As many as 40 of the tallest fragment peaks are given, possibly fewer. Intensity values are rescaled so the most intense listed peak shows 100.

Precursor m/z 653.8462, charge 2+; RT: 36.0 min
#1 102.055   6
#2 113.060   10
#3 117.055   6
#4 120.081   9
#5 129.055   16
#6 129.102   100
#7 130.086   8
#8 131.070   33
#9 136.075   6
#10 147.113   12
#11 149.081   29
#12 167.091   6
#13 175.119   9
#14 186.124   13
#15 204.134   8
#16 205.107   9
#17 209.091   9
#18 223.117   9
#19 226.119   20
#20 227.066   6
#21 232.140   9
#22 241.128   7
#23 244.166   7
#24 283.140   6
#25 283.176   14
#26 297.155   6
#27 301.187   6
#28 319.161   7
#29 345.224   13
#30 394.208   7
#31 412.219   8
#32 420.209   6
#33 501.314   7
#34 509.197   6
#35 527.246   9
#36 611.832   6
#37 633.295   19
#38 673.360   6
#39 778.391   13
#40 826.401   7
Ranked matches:
  LGTASVSGTITN(+0.98)GK - 90%
Formula: C54H95N15O22 | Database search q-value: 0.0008 | From protein: p21-activated protein kinase-interacting protein 1 (Pak1ip1, Q9DCE5) | Organism: Mus musculus | Order not fixed by the main ion series: L1-V6, S7-I10
Assignments:
129.102 → y1-H2O
130.086 → y1-NH3
147.113 → y1
186.124 → y2-H2O
204.134 → y2
244.166 → a3
319.161 → y3
412.219 → b5-H2O
420.209 → y4
778.391 → y8

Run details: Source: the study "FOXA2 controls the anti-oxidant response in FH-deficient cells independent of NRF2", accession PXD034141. The biological source of the sample is Mus musculus. Conditions of this sample: strain: Fh1-/- clone 1 cell line; material: cells; genotype: Fh1 knockout; treatment: normal IgG pull-down; time: 48 hours culture; extract: RIME immunoprecipitation, on-bead tryptic digest. Proteolysis: trypsin. Acquisition details: instrument Q Exactive HF, fragmentation HCD.